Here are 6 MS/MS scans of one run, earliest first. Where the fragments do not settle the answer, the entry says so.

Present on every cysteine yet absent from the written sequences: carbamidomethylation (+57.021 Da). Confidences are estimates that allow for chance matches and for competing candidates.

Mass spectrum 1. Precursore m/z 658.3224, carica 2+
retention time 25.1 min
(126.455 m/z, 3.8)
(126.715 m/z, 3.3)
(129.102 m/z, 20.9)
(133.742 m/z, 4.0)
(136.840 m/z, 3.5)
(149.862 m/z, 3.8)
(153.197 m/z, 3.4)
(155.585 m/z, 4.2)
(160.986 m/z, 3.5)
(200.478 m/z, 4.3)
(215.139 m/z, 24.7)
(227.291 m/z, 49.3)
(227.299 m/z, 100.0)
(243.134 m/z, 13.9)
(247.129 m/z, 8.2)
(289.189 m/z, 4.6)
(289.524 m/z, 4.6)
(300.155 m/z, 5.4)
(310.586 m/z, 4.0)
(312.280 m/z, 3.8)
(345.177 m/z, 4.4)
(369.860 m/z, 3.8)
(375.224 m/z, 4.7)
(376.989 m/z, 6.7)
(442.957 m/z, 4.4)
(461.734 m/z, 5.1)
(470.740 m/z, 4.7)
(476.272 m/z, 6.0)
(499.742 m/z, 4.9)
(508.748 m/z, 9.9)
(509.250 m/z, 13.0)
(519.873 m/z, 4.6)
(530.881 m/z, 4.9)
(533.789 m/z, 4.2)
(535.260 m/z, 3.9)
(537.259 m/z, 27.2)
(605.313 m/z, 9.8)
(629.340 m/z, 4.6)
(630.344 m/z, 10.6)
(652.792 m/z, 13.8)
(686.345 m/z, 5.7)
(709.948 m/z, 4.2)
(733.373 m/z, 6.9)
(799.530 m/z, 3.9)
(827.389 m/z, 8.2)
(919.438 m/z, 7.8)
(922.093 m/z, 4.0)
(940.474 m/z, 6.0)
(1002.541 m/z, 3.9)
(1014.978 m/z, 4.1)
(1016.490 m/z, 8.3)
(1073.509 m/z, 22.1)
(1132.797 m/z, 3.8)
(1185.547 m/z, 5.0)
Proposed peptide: LEGPGEQETKLD (99%)
Theoretical neutral mass: 1314.6303 Da | Mass error: -0.1 ppm | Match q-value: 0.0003 | Protein match: Equilibrative nucleoside transporter 1 (SLC29A1, Q99808) | Precursor neutral mass: 1314.630 Da | Order not fixed by the main ion series: L1-E2, G5-E6, L11-D12
Peak assignments: 215.139 is a2+, 243.134 is b2+, 247.129 is y2+, 300.155 is b3+, 375.224 is y3+, 476.272 is y4+, 499.742 is y9-H2O++, 508.748 is y9++, 535.260 is b10++, 537.259 is y10++, 605.313 is y5+, 733.373 is y6+, 919.438 is y8+, 1016.490 is y9+, 1073.509 is y10+

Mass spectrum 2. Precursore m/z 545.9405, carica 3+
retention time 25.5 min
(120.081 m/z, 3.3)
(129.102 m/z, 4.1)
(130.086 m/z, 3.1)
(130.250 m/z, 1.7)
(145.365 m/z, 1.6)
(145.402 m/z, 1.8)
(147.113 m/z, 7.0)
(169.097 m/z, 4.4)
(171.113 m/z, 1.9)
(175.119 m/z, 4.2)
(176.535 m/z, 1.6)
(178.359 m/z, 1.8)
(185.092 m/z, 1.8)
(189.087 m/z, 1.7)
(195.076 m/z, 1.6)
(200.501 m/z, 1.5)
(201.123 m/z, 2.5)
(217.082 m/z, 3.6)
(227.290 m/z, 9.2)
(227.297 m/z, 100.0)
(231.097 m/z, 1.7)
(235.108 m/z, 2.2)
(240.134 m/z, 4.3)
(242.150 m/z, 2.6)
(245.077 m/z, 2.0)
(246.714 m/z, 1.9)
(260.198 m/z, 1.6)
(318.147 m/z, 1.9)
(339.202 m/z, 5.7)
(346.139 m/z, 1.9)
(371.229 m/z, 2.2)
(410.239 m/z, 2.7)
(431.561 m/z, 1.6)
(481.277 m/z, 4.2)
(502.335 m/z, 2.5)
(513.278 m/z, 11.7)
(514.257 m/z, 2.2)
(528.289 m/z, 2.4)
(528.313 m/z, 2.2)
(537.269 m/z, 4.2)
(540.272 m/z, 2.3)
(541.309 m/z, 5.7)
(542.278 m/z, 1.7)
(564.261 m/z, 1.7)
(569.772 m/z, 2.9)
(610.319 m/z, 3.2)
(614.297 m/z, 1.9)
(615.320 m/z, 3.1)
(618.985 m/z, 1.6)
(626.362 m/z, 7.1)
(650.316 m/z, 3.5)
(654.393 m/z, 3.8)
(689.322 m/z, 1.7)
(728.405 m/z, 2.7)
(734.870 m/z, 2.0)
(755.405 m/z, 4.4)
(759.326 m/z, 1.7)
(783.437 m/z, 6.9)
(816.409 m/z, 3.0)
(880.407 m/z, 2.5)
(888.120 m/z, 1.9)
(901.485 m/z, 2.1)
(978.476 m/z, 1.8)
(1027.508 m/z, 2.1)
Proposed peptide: RIQDLETENM(+15.99)ELK isolated at M+1 (90%)
Theoretical neutral mass: 1633.7981 Da | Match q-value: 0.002 | Protein match: PTB domain-containing engulfment adapter protein 1 (GULP1, Q9UBP9) | Precursor neutral mass: 1634.800 Da (M+1 peak) | Order not fixed by the main ion series: R1-D4, T7-E8, N9-E11
Peak assignments: 129.102 is y1-H2O+, 130.086 is y1-NH3+, 147.113 is y1+, 260.198 is y2+, 371.229 is y3-H2O+, 513.278 is b4+, 626.362 is b5+, 650.316 is y5+, 755.405 is b6+, 816.409 is y7-CH4SO+, 880.407 is y7+

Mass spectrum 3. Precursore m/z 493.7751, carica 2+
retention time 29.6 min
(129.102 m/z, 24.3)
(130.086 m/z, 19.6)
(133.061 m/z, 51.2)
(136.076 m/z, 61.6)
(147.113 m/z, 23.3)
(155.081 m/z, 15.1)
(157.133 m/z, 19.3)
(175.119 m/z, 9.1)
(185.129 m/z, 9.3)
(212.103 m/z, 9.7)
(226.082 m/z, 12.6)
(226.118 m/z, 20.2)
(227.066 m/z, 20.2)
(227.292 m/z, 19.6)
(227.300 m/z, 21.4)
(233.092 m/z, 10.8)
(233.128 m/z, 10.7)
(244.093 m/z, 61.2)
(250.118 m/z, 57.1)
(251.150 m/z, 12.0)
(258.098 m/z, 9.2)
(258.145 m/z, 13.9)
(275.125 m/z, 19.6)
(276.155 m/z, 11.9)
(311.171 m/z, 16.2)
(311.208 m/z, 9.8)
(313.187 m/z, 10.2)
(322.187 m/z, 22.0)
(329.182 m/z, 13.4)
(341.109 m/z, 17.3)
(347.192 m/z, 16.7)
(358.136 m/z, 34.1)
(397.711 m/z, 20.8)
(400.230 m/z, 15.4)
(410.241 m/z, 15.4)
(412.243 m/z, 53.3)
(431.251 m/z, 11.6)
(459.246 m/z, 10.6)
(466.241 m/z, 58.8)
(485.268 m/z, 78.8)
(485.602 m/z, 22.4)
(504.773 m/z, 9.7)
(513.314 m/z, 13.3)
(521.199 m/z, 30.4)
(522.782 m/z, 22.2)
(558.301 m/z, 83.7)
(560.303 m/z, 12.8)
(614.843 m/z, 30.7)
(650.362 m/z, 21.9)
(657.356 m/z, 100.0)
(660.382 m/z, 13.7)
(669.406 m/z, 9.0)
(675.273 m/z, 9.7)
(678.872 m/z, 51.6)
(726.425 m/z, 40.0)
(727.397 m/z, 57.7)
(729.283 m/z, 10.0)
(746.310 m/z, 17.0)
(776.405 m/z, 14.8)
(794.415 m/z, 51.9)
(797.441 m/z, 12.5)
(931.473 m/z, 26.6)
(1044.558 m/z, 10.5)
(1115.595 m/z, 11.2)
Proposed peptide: YPGGVLPGAR (90%)
Theoretical neutral mass: 985.5345 Da | Mass error: +1.1 ppm | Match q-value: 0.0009 | Protein match: Elastin (ELN, P15502) | Precursor neutral mass: 985.536 Da | Order not fixed by the main ion series: G4-V5, P7-A9
Peak assignments: 136.076 is Imm-Y, 175.119 is y1+, 212.103 is internal-PGG, 226.118 is internal-PGA, 233.128 is a2+, 311.171 is internal-PGGV, 400.230 is y4+, 412.243 is y9++, 513.314 is y5+, 669.406 is y7+, 726.425 is y8+, 794.415 is b9-H2O+

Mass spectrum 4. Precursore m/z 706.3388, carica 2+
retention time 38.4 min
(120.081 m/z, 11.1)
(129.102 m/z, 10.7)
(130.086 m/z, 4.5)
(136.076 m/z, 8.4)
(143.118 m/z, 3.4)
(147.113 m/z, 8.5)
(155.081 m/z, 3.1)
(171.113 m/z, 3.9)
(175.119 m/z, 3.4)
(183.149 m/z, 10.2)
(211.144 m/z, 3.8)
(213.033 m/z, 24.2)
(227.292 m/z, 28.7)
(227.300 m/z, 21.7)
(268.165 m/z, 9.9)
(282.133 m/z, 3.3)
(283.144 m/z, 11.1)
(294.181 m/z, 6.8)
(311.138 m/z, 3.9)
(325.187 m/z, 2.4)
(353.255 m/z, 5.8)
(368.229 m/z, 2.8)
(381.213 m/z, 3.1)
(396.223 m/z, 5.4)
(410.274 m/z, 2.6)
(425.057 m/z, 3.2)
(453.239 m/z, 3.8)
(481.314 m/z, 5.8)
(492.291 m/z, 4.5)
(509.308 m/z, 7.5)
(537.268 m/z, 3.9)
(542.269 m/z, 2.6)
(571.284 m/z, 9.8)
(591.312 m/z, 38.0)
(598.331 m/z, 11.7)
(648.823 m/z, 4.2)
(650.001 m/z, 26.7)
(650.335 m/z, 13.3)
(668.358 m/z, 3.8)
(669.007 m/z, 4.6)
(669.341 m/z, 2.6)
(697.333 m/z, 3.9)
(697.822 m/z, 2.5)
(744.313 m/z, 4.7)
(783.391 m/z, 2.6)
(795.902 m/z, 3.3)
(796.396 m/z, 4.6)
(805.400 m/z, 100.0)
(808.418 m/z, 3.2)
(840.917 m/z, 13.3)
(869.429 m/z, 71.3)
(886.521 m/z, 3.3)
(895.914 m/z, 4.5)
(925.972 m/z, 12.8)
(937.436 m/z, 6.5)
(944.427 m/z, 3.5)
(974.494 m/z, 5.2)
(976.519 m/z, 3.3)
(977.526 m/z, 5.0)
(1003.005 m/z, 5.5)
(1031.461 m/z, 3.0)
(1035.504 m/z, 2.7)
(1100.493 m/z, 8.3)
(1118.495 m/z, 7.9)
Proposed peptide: DDERIDSLSSFK (99%)
Theoretical neutral mass: 1410.6627 Da | Mass error: +0.3 ppm | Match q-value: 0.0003 | Protein match: Collagen alpha-2(VI) chain (COL6A2, P12110) | Precursor neutral mass: 1410.663 Da | Order not fixed by the main ion series: E3-I5, S7-L8
Peak assignments: 120.081 is Imm-F, 129.102 is y1-H2O+, 130.086 is y1-NH3+, 147.113 is y1+, 294.181 is y2+, 381.213 is y3+, 591.312 is y10++, 648.823 is y11++, 668.358 is y6+, 697.333 is precursor-H2O++, 697.822 is precursor-NH3++, 744.313 is b6+, 783.391 is y7+, 944.427 is b8+, 1031.461 is b9+, 1100.493 is b10-H2O+, 1118.495 is b10+

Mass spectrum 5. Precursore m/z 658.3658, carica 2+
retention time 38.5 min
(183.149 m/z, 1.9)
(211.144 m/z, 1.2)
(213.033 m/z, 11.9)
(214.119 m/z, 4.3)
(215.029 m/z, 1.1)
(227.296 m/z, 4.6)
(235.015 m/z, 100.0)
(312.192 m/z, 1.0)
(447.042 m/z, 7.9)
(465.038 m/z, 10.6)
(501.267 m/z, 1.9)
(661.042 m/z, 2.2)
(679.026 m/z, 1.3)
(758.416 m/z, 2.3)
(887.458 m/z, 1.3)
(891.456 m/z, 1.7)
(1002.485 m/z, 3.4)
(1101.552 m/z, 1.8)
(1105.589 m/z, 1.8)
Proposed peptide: PLTIYVQPEQK (85%)
Theoretical neutral mass: 1314.7184 Da | Mass error: -1.0 ppm | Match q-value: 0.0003 | Protein match: Glutamyl aminopeptidase (ENPEP, Q07075) | Precursor neutral mass: 1314.717 Da | Order not fixed by the main ion series: P1-L2, Y5-Q7, P8-K11
Peak assignments: 183.149 is a2+, 211.144 is b2+, 312.192 is b3+, 501.267 is y4+, 891.456 is y7+, 1105.589 is y9+

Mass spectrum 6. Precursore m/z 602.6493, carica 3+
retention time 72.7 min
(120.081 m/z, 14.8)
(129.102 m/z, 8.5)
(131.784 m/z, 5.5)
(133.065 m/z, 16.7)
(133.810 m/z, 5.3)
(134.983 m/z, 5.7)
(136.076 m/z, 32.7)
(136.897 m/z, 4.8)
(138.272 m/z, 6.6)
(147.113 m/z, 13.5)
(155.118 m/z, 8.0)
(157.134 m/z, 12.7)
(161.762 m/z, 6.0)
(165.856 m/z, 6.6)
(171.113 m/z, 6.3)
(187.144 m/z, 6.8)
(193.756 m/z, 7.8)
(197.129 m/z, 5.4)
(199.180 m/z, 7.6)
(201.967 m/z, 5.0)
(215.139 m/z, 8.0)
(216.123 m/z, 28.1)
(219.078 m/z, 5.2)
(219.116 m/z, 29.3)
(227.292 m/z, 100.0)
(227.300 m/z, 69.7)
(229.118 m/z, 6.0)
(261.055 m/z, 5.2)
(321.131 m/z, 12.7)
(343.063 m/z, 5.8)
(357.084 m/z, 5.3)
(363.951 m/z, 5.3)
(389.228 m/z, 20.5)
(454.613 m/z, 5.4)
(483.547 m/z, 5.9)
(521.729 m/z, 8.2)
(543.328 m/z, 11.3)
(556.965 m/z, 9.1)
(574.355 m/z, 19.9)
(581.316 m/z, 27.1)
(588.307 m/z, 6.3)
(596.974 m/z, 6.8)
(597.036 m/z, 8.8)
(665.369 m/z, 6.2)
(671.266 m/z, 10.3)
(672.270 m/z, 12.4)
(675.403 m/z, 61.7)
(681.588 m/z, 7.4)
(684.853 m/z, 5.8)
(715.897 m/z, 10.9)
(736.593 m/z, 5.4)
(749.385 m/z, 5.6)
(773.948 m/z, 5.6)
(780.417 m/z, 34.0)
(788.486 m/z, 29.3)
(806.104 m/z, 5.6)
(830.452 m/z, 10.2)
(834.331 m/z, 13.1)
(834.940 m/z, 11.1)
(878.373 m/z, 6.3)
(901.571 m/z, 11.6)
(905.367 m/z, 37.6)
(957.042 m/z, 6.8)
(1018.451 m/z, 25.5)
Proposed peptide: unknown
Precursor neutral mass: 1804.926 Da

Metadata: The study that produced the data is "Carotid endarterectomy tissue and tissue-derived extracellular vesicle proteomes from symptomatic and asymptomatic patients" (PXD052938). Organism: Homo sapiens. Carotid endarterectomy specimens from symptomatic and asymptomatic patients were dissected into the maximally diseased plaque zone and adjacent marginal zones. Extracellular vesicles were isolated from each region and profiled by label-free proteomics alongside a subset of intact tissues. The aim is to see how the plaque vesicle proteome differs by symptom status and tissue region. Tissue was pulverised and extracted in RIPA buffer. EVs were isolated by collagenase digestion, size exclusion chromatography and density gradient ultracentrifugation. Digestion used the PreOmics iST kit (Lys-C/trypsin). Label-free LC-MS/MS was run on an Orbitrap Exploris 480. Enzyme: trypsin. Instrument: Orbitrap Exploris 480; fragmentation: HCD.